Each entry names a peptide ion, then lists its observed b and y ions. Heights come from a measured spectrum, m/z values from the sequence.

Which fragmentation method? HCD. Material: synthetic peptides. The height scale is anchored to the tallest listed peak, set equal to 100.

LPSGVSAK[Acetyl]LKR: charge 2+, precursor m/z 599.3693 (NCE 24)
[175.119,5] y1
[211.144,10] b2
[298.176,2] b3
[303.214,4] y2
[355.198,1] b4
[372.740,2] y6++
[416.298,1] y3
[450.785,3] y8++
[454.266,10] b5
[494.301,18] y9++
[542.827,100] y10++
[657.441,2] y5
[744.473,21] y6
[843.541,2] y7
[900.562,9] y8
[987.595,25] y9
[1023.620,2] b10
[1084.647,5] y10

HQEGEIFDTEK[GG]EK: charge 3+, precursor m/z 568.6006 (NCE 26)
[147.113,6] y1
[266.125,6] b2
[276.155,8] y2
[291.119,2] b5++
[347.661,3] b6++
[374.695,7] y5++
[421.196,3] b7++
[432.209,6] y6++
[452.189,4] b4
[505.743,22] y7++
[518.293,17] y3
[529.233,4] b9++
[562.285,9] y8++
[581.231,71] b5
[647.336,22] y4
[694.315,100] b6
[748.384,39] y5
[841.384,12] b7
[863.411,63] y6
[956.411,13] b8
[1010.479,30] y7

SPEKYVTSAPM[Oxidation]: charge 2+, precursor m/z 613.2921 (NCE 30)
[166.053,7] y1
[185.092,1] b2
[263.106,100] y2
[314.135,2] b3
[334.143,5] y3
[442.230,3] b4
[522.223,1] y5
[605.293,4] b5
[704.361,5] b6
[805.409,2] b7
[892.441,2] b8
[963.478,16] b9

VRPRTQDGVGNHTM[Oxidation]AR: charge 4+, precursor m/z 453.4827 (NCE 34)
[175.119,8] y1
[246.156,7] y2
[255.169,3] b4++
[256.177,8] b2
[305.693,1] b5++
[316.153,6] y5++
[393.191,9] y3
[401.685,2] y7++
[427.236,32] b7++
[439.897,10] b12+++
[455.746,8] b8++
[473.580,4] b13+++
[479.730,2] y9++
[486.900,2] y13+++
[494.239,21] y4
[505.281,4] b9++
[519.251,5] y14+++
[533.791,19] b10++
[590.813,100] b11++
[610.378,2] b5
[631.298,2] y5
[659.342,2] b12++
[802.362,1] y7

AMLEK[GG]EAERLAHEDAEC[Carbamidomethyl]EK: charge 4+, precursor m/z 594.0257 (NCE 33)
[147.113,22] y1
[203.085,39] b2
[276.155,7] y2
[316.169,5] b3
[436.186,19] y3
[509.201,28] y8++
[519.904,5] y13+++
[544.719,4] y9++
[562.918,4] y14+++
[565.229,8] y4
[636.266,23] y5
[643.630,36] y15+++
[679.312,9] y11++
[686.645,46] y16+++
[724.339,100] y17+++
[743.833,8] y12++
[751.293,28] y6
[768.019,11] y18+++
[779.352,31] y13++
[843.873,49] y14++
[869.415,7] b14++
[880.335,27] y7
[964.942,32] y15++
[1017.394,17] y8
[1029.463,18] y16++
[1088.431,6] y9

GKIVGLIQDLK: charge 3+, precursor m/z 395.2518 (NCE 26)
[147.113,14] y1
[186.124,20] b2
[299.208,14] b3
[308.687,26] y5++
[443.274,12] y8++
[455.298,1] b5
[499.816,10] y9++
[563.863,4] y10++
[568.382,30] b6
[616.366,100] y5
[885.540,4] y8

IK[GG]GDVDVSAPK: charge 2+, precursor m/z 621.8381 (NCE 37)
[147.113,16] y1
[244.166,100] y2
[314.177,2] b5++
[315.203,16] y3
[356.229,5] b2
[402.235,21] y4
[413.251,1] b3
[501.303,17] y5
[528.278,2] b4
[565.296,10] y10++
[616.330,11] y6
[627.346,3] b5
[715.398,12] y7
[742.373,8] b6
[830.425,10] y8
[841.441,2] b7
[887.447,65] y9
[999.511,2] b9
[1129.585,10] y10

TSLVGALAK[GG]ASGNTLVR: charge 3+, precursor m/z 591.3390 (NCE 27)
[175.119,11] y1
[189.087,30] b2
[274.187,6] y2
[302.171,35] b3
[387.271,5] y3
[401.239,12] b4
[458.261,2] b5
[488.319,8] y4
[529.298,5] b6
[530.299,27] y9++
[557.317,2] b11++
[565.817,33] y10++
[602.362,8] y5
[622.359,27] y11++
[642.382,3] b7
[657.878,15] y12++
[659.383,29] y6
[686.389,100] y13++
[735.923,75] y14++
[746.416,58] y7
[792.465,40] y15++
[817.453,81] y8
[835.981,8] y16++
[1059.591,23] y9
[1130.628,18] y10
[1243.712,3] y11
[1371.770,2] y13

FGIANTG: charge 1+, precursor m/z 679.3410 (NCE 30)
[177.087,19] y2
[205.097,12] b2
[291.130,39] y3
[318.181,100] b3
[362.167,34] y4
[389.218,67] b4
[475.251,30] y5
[503.261,57] b5
[532.273,9] y6
[604.309,50] b6

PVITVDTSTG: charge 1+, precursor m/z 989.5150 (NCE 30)
[177.087,2] y2
[197.128,100] b2
[264.119,3] y3
[310.213,72] b3
[365.167,2] y4
[411.260,59] b4
[480.194,2] y5
[510.329,12] b5
[579.262,2] y6
[625.356,35] b6
[680.310,2] y7
[726.403,11] b7
[793.394,2] y8
[813.435,3] b8